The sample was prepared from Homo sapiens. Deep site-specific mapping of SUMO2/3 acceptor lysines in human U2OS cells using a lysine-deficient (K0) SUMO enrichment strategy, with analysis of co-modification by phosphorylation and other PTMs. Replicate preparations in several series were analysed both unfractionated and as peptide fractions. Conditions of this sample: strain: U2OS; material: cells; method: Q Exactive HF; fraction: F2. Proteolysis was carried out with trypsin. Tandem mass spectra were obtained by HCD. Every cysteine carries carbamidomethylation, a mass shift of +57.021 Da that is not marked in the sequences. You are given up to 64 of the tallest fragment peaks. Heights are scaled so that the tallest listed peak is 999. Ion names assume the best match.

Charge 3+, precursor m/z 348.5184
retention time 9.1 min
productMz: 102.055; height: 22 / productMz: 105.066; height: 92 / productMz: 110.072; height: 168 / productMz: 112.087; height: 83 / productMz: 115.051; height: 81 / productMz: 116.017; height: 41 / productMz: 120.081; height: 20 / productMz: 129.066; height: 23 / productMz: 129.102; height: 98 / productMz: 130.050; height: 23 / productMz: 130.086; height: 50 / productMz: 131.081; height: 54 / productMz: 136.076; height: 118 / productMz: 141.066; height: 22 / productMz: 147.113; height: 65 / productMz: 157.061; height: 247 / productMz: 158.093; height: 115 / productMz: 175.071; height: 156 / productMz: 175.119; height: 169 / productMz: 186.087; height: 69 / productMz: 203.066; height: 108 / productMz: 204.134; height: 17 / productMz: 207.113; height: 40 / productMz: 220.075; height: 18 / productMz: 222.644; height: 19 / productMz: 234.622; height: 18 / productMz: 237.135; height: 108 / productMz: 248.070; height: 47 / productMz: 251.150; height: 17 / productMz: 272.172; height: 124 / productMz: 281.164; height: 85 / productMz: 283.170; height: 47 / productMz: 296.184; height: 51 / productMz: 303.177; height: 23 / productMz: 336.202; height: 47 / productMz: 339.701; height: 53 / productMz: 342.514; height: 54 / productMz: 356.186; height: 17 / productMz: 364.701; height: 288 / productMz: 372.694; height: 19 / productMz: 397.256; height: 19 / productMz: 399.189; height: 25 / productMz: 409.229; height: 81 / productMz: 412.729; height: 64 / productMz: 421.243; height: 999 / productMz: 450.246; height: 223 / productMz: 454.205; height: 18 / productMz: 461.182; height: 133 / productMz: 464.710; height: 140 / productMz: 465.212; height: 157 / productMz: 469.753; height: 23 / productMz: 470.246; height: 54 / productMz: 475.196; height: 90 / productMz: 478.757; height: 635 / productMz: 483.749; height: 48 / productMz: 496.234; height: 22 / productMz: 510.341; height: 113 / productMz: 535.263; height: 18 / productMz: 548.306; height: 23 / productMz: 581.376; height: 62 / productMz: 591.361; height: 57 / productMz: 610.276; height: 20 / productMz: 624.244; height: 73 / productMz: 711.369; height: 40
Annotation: y6²⁺ (421.243) | y7²⁺ (478.757) | y5²⁺ (364.701) | y1 (175.119) | Imm-H (110.072) | a2 (175.071) | y2 (272.172) | Imm-Y (136.076) | y1-NH3 (158.093) | b2 (203.066) | y6³⁺ (281.164) | Imm-R-NH3 (112.087) | y3 (409.229) | y6-NH3²⁺ (412.729) | precursor-H2O³⁺ (342.514) | y7-NH3²⁺ (470.246) | y4²⁺ (283.170) | y5-NH3 (711.369) | y7-H2O²⁺ (469.753) | y4-NH3 (548.306) | y5-NH3²⁺ (356.186)
Putative peptide: SDLYRHPR (0.99)
Chemical formula: C45H70N16O13
Calculated monoisotopic mass: 1042.5308 Da
Mass error: +2.4 ppm
Bond coverage: 7 of 7
From protein: Zinc finger protein 214 (ZNF214, Q9UL59)
Residues: 260-267
Organism: Homo sapiens
Measured neutral mass: 1042.533 Da
Order taken from the database: none